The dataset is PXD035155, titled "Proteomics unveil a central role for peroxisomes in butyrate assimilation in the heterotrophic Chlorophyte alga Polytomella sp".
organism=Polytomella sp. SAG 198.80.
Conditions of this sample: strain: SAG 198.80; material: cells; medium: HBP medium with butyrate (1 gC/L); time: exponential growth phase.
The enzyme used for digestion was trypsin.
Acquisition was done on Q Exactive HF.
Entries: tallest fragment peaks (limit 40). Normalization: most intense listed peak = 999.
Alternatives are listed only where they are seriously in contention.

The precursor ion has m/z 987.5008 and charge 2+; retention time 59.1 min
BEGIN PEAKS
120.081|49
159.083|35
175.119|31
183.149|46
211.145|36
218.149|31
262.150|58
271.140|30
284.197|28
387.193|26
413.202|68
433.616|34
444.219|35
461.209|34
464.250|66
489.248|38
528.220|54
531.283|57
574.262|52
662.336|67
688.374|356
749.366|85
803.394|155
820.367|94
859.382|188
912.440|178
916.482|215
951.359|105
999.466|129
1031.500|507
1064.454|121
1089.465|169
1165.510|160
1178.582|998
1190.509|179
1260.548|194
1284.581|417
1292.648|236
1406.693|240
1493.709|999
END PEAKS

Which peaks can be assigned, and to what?
175.119 -> y(1) +R; 262.150 -> y(2) +S; 688.374 -> y(8); 803.394 -> y(9) +N[Deamidated]; 916.482 -> y(10) +L; 1031.500 -> y(11) +D; 1178.582 -> y(12) +F; 1406.693 -> y(14) +DI; 1493.709 -> y(15) +S; 271.140 -> b(3) +VGN; 464.250 -> b(5)-NH3; 183.149 -> int PL-CO; 211.145 -> int PL; 413.202 -> int PLSD; 120.081 -> imm(F)

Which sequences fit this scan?
VGNPLSDIFDLN[Deamidated]GGAGALSR
Estimated confidence: secure
Not ruled out: none